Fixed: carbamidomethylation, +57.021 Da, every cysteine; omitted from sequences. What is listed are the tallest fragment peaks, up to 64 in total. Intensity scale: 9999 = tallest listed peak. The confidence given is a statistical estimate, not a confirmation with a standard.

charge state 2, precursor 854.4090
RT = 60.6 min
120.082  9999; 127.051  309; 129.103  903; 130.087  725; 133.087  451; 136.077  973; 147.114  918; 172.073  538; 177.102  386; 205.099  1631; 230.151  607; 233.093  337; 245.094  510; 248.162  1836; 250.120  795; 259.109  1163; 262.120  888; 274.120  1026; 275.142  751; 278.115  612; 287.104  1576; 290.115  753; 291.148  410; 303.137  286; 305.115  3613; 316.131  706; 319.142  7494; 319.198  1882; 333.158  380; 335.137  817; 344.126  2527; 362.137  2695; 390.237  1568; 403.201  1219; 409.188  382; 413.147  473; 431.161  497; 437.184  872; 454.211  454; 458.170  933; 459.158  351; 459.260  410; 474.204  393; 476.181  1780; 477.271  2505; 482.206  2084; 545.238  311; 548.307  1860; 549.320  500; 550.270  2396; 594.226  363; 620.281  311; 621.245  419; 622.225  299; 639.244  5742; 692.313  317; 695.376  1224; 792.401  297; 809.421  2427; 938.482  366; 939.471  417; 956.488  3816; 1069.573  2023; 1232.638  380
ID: [Acetyl]-DFGNYLFNFASAATK [0.99]
Formula: C80H110N18O24; Calculated mass: 1706.7940 Da; Mass error: +5.5 ppm; Matched intensity: 82%; Cleavages seen: 13 of 14; Protein match: Synapse-associated protein 1 (SYAP1, Q96A49); Location: 56-70; Species: Homo sapiens; Neutral mass: 1706.803 Da; Residues the ladder does not order: D1-F2
Annotation: 147.114 [y1] | 248.162 [y2] | 319.198 [y3] | 390.237 [y4] | 477.271 [y5] | 548.307 [y6] | 695.376 [y7] | 809.421 [y8] | 956.488 [y9] | 1069.573 [y10] | 1232.638 [y11] | 305.115 [b2] | 362.137 [b3] | 476.181 [b4] | 639.244 [b5] | 129.103 [y1-H2O] | 130.087 [y1-NH3] | 230.151 [y2-H2O] | 459.260 [y5-H2O] | 792.401 [y8-NH3] | 938.482 [y9-H2O] | 939.471 [y9-NH3] | 287.104 [b2-H2O] | 344.126 [b3-H2O] | 458.170 [b4-H2O] | 459.158 [b4-NH3] | 172.073 [internal GN] | 177.102 [internal FG-CO] | 205.099 [internal FG] | 250.120 [internal NY-CO] | 262.120 [internal FN] | 278.115 [internal NY] | 319.142 [internal FGN] | 333.158 [internal NFA] | 335.137 [internal GNY] | 409.188 [internal FNF] | 482.206 [internal FGNY] | 120.082 [imm F] | 136.077 [imm Y]

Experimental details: Source species: Homo sapiens. Digestion was done with trypsin. Fragmentation was done with HCD.